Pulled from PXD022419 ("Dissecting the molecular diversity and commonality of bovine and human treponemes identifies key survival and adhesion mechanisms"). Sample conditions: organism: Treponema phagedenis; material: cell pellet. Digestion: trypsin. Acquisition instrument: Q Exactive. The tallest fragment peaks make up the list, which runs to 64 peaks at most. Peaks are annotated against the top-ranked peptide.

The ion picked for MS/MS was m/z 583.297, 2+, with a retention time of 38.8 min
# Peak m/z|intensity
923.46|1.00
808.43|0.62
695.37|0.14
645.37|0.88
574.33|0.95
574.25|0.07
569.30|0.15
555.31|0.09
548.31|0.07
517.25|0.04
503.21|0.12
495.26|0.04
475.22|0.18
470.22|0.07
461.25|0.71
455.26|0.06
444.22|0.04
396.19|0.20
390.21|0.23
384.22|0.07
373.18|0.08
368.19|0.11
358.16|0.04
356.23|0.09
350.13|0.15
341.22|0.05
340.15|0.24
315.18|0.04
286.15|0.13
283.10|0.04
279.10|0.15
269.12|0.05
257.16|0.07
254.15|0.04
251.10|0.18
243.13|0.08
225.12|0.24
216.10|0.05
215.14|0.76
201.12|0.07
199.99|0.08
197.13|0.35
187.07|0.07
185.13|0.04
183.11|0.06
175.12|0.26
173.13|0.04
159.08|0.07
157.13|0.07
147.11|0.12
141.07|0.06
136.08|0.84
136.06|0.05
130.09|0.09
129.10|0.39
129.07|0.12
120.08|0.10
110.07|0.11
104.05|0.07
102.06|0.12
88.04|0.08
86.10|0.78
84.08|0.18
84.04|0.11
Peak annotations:
- immonium E-H2O, 84.04
- immonium L/I, 86.10
- immonium D, 88.04
- a1, 102.06
- immonium Y, 136.08
- internal AS-H2O, 141.07
- internal AI-CO, 157.13
- internal AS, 159.08
- y1, 175.12
- internal AI, 185.13
- a2, 215.14
- internal SQ, 216.10
- b2-H2O, 225.12
- b2, 243.13
- internal DY-CO, 251.10
- internal DY, 279.10
- y2-NH3, 286.15
- b3-H2O, 340.15
- internal DYA, 350.13
- b3, 358.16
- y3-NH3, 373.18
- y3, 390.21
- y4-NH3, 444.22
- y4, 461.25
- b4-H2O, 503.21
- b5-H2O, 574.25
- y5, 574.33
- y6, 645.37
- y7, 808.43
- y8, 923.46
Call: EIDYAIASQR, 0.99
Chemical formula: C50H80N14O18
Calculated mass: 1164.5775 Da
Matched intensity: 72%
Cleavages seen: 7 of 9
Source protein: DNA 3'-5' helicase (FUT82_10320, A0A0B7GW50)
Neutral mass: 1164.579 Da
Order not shown by the fragments: E1-I2, S8-Q9